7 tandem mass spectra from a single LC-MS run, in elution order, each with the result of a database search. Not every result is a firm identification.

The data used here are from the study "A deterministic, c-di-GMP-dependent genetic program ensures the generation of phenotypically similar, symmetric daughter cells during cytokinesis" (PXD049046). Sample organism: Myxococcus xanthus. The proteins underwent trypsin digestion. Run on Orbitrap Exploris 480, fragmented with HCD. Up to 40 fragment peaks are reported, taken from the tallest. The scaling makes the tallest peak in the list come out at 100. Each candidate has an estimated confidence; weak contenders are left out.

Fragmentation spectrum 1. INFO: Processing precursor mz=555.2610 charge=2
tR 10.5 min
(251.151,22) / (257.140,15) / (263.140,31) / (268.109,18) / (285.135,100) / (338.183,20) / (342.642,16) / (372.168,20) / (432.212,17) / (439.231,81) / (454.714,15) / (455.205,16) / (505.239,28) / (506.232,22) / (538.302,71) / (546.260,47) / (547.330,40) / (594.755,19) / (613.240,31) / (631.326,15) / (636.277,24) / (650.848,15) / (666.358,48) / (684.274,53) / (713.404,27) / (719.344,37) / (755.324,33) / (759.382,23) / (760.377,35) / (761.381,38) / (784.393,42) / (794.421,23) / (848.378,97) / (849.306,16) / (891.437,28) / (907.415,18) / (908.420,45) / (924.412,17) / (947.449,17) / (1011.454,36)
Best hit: unassigned
Neutral mass: 1108.507 Da

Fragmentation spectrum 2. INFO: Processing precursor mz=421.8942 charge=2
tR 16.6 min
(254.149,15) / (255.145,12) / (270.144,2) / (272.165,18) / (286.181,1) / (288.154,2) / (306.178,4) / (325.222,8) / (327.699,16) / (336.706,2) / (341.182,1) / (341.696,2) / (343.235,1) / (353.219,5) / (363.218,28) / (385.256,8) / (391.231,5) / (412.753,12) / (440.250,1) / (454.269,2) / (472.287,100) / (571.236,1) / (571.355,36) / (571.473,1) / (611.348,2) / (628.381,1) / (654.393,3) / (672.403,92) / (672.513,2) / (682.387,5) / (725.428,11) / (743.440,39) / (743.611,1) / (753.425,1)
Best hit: unidentified
Neutral mass: 841.774 Da
Part of the spectrum fits: VATVSLPR, charge 2, m/z 421.76; its peaks: 385.256 is y3+, 472.287 is y4+, 571.355 is y5+, 672.403 is y6+, 743.440 is y7+

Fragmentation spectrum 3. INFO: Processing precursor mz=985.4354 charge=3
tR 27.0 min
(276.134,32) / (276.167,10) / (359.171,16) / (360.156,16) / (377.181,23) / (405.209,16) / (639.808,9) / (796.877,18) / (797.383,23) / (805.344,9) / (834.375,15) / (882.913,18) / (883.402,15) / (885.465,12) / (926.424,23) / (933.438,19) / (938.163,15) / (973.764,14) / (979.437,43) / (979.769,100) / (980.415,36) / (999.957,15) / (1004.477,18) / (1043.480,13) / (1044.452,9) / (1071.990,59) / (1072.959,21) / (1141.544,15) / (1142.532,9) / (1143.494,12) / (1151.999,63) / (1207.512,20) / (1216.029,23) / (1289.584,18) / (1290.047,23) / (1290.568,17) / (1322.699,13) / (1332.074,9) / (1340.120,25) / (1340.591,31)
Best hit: QFTFQC[+57.0215]GSFSGDGSGLHHAVGAWDETR, probability 99%
Share of listed intensity explained: 71%; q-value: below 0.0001; Taxon: Myxococcus xanthus; Neutral mass: 2953.284 Da
Fragment matches: 276.134 is b2+, 276.167 is y2+, 359.171 is b3-H2O+, 360.156 is b3-NH3+, 377.181 is b3+, 405.209 is y3+, 639.808 is y11++, 796.877 is y15++, 797.383 is y15++ isotope, 834.375 is y7+, 882.913 is y17++, 926.424 is y18++, 933.438 is y8+, 979.437 is precursor-H2O+++, 979.769 is precursor-NH3+++, 999.957 is y19++, 1004.477 is y9+, 1043.480 is y20++, 1071.990 is y21++, 1141.544 is y10+, 1143.494 is y22-NH3++, 1151.999 is y22++, 1207.512 is y23-NH3++, 1216.029 is y23++, 1289.584 is y24++

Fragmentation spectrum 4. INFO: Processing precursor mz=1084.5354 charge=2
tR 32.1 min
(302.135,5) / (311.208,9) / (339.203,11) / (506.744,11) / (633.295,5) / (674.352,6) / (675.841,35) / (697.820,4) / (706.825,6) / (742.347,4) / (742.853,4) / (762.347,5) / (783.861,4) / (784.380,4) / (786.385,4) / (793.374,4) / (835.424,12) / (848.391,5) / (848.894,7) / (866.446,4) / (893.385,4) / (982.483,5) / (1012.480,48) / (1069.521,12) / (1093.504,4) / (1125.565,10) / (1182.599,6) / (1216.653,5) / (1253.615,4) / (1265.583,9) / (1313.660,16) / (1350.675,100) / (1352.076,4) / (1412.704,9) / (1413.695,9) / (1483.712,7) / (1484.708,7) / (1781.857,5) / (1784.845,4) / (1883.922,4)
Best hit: IEGSPSNAVMLSFPDSVYVR, probability 90%
Share of listed intensity explained: 19%; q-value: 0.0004; Neutral mass: 2167.056 Da
Fragment matches: 835.424 is y7+, 982.483 is y8+, 1069.521 is y9+, 1182.599 is y10+, 1313.660 is y11+, 1412.704 is y12+, 1483.712 is y13+, 1484.708 is y13+ isotope, 1781.857 is y16+

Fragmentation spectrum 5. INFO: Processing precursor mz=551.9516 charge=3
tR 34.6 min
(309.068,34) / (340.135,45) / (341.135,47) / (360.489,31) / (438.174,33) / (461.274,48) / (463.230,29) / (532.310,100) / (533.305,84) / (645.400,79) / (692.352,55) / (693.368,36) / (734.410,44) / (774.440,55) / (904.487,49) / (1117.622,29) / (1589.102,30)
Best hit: ITYEEMLELASVGAK, probability 90%
Share of listed intensity explained: 34%; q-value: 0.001; Neutral mass: 1652.833 Da
Fragment matches: 461.274 is y5+, 532.310 is y6+, 645.400 is y7+, 774.440 is y8+

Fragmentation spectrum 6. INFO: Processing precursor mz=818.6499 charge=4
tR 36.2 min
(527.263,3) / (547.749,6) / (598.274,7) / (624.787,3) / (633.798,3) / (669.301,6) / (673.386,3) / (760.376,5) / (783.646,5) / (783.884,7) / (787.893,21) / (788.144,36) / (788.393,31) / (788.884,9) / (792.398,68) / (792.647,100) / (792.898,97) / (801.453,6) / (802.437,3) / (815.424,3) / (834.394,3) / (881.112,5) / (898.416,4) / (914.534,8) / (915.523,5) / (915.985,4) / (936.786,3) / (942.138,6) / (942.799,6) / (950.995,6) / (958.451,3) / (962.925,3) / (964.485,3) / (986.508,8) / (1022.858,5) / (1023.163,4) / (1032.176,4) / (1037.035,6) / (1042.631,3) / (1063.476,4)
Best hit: not identified
Neutral mass: 3270.570 Da

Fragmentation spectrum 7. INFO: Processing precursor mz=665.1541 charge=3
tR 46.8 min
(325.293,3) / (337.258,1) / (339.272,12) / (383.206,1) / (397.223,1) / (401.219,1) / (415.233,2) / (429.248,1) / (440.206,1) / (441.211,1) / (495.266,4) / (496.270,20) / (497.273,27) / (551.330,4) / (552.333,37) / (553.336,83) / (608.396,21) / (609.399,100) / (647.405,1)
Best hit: unknown
Neutral mass: 1992.440 Da